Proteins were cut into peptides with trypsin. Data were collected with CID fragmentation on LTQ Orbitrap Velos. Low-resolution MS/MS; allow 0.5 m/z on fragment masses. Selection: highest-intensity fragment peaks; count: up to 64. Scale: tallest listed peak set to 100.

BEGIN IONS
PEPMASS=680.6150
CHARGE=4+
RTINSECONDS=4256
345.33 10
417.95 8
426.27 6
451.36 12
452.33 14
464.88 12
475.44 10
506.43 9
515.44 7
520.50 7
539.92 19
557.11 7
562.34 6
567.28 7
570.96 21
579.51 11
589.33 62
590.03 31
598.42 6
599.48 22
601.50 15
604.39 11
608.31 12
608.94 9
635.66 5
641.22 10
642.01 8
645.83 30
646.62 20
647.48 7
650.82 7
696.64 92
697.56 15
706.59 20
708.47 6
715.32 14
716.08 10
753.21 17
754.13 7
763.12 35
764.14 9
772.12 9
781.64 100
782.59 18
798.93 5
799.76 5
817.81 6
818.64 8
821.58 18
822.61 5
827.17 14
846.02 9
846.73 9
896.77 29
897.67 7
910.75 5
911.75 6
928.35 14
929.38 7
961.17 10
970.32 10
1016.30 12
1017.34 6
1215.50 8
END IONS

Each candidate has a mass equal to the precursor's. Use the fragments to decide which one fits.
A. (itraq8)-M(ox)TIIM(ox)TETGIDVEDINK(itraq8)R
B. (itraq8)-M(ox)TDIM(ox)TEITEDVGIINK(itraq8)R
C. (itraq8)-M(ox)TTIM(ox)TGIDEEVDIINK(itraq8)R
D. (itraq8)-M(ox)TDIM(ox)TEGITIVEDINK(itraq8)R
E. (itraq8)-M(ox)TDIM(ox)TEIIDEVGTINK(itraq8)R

Which one? D, (itraq8)-M(ox)TDIM(ox)TEGITIVEDINK(itraq8)R. Tally of matched b and y ions: 11 for A, 9 for B, 3 for C, 17 for D and 9 for E.

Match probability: 0.99
Annotation: y11++ at 781.64; y9++ at 696.64; y2-H2O or y7++ at 589.33; b11-H2O++ at 763.12; y8++ at 645.83; y13++ at 896.77; b10-H2O++ at 706.59; y6++ at 539.92; b12++ at 821.58; y10++ at 753.21; b1 at 452.33; b10++ at 715.32; b5 at 928.35; y9+++ or b5++ at 464.88; y14++ at 970.32; y5++ at 475.44; b11++ at 772.12; y12++ at 846.02; b8 at 1215.50; y4++ at 417.95; b5 M+1 at 929.38